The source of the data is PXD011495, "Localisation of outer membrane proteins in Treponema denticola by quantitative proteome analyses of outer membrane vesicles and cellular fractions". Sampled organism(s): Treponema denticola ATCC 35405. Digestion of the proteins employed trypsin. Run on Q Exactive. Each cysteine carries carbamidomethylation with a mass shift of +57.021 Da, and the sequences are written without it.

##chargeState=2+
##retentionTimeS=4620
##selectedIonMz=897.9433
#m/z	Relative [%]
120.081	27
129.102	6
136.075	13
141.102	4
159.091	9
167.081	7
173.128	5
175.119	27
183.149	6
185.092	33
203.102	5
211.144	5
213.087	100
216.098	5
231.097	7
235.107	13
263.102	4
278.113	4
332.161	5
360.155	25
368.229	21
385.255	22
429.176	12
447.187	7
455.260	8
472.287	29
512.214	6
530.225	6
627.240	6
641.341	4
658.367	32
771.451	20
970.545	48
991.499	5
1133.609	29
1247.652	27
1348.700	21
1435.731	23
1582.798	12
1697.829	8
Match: PDFSTNYAQIWSPIR - 0.99
Modified residues: none
Backbone bonds with an ion: 12 of 14
Protein match: Major outer sheath protein (TDE_0405, F7IWF6)
Taxon: Treponema denticola
Measured neutral mass: 1793.872 Da
Residues whose order the peaks leave open: A8-Q9, P13-I14
Peak assignments: 213.087 b_2; 970.545 y_8; 185.092 a_2; 658.367 y_5; 472.287 y_4; 1133.609 y_9; 1247.652 y_10; 120.081 immonium F; 175.119 y_1; 360.155 b_3; 1435.731 y_12; 385.255 y_3; 1348.700 y_11; 368.229 y_3-NH3; 771.451 y_6; 136.075 immonium Y; 235.107 internal FS; 1582.798 y_13; 429.176 b_4-H2O; 159.091 immonium W; 455.260 y_4-NH3; 1697.829 y_14; 447.187 b_4; 530.225 b_5-H2O; 183.149 internal PI-CO; 332.161 a_3; 211.144 internal PI; 216.098 internal TN; 278.113 internal NY; 641.341 y_5-NH3; 263.102 internal DF